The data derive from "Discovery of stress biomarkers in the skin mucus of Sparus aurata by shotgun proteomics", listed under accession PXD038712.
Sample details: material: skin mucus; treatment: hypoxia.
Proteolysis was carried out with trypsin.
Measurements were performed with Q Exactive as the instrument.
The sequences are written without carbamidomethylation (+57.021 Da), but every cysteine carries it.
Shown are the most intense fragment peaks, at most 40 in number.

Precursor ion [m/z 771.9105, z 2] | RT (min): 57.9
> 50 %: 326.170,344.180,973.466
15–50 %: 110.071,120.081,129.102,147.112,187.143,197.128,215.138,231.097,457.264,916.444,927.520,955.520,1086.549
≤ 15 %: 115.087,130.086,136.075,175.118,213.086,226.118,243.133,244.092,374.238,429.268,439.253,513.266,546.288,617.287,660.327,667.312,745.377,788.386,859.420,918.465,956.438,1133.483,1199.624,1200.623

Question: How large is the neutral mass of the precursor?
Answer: From (m/z − 1.00728) × 2 we get 1541.806 Da.

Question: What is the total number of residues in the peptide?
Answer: Residue count: 15.

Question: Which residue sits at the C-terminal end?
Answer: Lysine [K].

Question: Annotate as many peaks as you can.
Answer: y1 +K 147.112, y3 +QV 374.238, y5 +GD 546.288, y6 +N 660.327, y7 +Q 788.386, y8 +A 859.420, y9 +G 916.444, y10 +G 973.466, y11 +L 1086.549, y12 +I 1199.624, b2 +LT 215.138, b3 +E 344.180, b4 +I 457.264, y1-18 129.102, y1-17 130.086, y10-17 956.438, b2-18 197.128, b3-18 326.170, b4-18 439.253, a2 187.143, a4 429.268, TE-18 internal 213.086, TE internal 231.097, EI internal 243.133, DQ internal 244.092, y12 isotope 1200.623

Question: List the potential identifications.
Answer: LTEILGGAQNGDQVK
Certainty: 99%
Probable co-eluting peptide: IRTEASSPLPQTDSYSYNQR (3+), giving y1 175.118, y5 667.312, b7 745.377, b9 955.520, y9 1133.483